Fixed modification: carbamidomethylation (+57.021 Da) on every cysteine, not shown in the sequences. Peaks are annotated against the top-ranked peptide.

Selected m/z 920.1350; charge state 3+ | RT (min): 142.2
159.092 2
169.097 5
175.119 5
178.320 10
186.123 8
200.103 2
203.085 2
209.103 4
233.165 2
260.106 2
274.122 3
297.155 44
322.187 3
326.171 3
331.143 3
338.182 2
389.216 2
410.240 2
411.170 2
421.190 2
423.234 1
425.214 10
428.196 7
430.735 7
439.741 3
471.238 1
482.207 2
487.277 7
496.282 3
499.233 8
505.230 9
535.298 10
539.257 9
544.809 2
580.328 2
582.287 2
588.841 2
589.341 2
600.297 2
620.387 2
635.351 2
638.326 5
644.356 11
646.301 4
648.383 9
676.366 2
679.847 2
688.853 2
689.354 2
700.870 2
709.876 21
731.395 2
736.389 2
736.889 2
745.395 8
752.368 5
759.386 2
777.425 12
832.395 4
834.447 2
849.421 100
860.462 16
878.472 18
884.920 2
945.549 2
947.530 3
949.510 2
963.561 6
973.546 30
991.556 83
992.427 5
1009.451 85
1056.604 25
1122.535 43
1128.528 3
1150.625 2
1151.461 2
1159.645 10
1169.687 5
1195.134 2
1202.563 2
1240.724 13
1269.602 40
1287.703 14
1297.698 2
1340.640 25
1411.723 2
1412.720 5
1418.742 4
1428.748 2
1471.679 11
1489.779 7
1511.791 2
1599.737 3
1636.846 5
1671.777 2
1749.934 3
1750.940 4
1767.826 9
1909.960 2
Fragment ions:
y7 849.421
y8 1009.451
b10 991.556
internal PAQ 297.155
y9 1122.535
y10 1269.602
b10-18 973.546
y11 1340.640
b14^2 709.876
b9 878.472
b9-18 860.462
b13 1287.703
b8 777.425
y12 1471.679
b13^2 644.356
b12 1159.645
b6 535.298
y3 425.214
b7 648.383
y8^2 505.230
y4 539.257
y15 1767.826
b15^2 745.395
internal PAQMA 499.233
internal PAQM 428.196
b15 1489.779
b9-18^2 430.735
b10-18^2 487.277
a10 963.561
internal PA 169.097
y6 752.368
y5 638.326
y1 175.119
b16 1636.846
y8-17 992.427
internal PAQMAF 646.301
b14 1418.742
b2 209.103
y7-17 832.395
b17 iso1 1750.940
y13 1599.737
b3 322.187
b10^2 496.282
internal AQM 331.143
b9^2 439.741
b17 1749.934
internal LC 274.122
b14-18^2 700.870
b12^2 580.328
b18 1909.960
internal LPAQ 410.240
b13-18^2 635.351
y2 338.182
internal FLC 421.190
internal QM 260.106
b11^2 544.809
b15-18^2 iso1 736.889
b8^2 389.216
b15-18^2 736.389
internal AQ 200.103
internal MA 203.085
a7 620.387
ID: HAIGGVLETLPAQMAFLCPNVNSYR
Certainty: 0.99
Molecular formula: C122H192N34O35S2; Mass error: +3.7 ppm; Explained intensity: 86%; Bonds covered: 21 of 24; Neutral mass: 2757.383 Da; Order not fixed by the main ion series: H1-A2, G4-V6
Probably co-isolated: TVADNVALPLTLAGELSR/2 at m/z 920.51, with b6 600.297, y10 1056.604, y11 1169.687, y12 1240.724

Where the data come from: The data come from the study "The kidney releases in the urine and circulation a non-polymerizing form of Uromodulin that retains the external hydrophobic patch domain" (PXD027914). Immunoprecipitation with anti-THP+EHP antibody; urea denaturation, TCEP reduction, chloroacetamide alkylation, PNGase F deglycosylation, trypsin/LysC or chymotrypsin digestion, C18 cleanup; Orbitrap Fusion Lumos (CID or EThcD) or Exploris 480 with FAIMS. Sample conditions: organism: Homo sapiens; method: Orbitrap Fusion Lumos, trypsin digest, EThcD. Peptides were produced with trypsin as the protease. The fragmentation method was HCD.